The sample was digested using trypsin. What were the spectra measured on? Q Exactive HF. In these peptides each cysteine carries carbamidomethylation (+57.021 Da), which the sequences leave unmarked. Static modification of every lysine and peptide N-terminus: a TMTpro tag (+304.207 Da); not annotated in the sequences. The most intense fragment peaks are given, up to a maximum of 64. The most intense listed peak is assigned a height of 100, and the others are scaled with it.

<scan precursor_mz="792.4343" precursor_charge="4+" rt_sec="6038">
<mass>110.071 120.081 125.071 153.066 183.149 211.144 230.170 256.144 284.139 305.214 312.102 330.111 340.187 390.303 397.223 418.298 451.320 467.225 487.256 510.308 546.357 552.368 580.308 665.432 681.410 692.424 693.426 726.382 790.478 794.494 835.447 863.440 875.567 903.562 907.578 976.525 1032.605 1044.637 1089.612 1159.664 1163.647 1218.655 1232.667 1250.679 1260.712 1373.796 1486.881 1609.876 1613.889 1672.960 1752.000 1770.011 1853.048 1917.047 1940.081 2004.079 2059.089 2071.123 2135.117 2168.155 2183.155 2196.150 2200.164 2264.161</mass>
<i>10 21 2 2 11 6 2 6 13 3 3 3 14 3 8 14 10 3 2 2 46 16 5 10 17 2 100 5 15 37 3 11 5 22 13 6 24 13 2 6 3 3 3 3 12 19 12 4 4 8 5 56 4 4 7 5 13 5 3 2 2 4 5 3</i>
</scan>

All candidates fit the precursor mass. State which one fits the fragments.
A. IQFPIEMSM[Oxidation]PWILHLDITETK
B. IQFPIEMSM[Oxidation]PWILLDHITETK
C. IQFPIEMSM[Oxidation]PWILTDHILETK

Option C. The b and y ions that match come to 20 for A, 20 for B and 24 for C.

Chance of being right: 0.99
Matched peaks:
451.320,y1
552.368,y2
681.410,y3
794.494,y4
907.578,y5
1044.637,y6
1159.664,y7
1260.712,y8
1373.796,y9
1486.881,y10
1672.960,y11
1770.011,y12
1917.047,y13
2004.079,y14
2135.117,y15
2264.161,y16
418.298,b1
546.357,b2
693.426,b3
790.478,b4
903.562,b5
1032.605,b6
1163.647,b7
1250.679,b8
1752.000,y12-18
1853.048,y13-64
1940.081,y14-64
2071.123,y15-64
2200.164,y16-64
1232.667,b8-18
2059.089,b15-64
2196.150,b16-64
390.303,a1
665.432,a3
875.567,a5
183.149,int PI-28
211.144,int PI
256.144,int PW-28
284.139,int PW
340.187,int PIE
397.223,int PWI
467.225,int LTDH
487.256,int FPIE
510.308,int PWIL
726.382,int PWILTD
110.071,imm(H)
120.081,imm(F)
305.214,tag ion